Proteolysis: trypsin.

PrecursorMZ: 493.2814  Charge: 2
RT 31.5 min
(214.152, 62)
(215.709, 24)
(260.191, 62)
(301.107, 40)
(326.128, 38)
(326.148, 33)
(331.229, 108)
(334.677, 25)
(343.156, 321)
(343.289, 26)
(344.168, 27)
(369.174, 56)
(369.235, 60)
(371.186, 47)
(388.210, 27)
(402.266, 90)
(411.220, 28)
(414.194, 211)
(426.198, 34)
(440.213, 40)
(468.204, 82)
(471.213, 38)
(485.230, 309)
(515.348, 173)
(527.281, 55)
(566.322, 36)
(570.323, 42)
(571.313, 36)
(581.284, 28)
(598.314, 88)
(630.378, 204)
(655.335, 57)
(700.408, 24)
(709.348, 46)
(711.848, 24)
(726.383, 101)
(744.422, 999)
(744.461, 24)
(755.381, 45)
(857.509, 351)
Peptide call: [Carbamidomethyl]-ALNDLAAIK [85%]
Monoisotopic mass: 984.5604 Da; Precursor error: -12.3 ppm; Cleavages seen: 7 of 8; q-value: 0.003; Measured neutral mass: 984.548 Da; Order not fixed by the main ion series: I8-K9
Annotated peaks:
| m/z | ion |
|---|---|
| 214.152 | a_2 |
| 260.191 | y_2 |
| 331.229 | y_3 |
| 343.156 | internal LND |
| 371.186 | internal DLAA |
| 402.266 | y_4 |
| 414.194 | internal NDLA |
| 471.213 | b_4 |
| 515.348 | y_5 |
| 630.378 | y_6 |
| 655.335 | b_6 |
| 709.348 | b_7-NH3 |
| 726.383 | b_7 |
| 744.422 | y_7 |
| 857.509 | y_8 |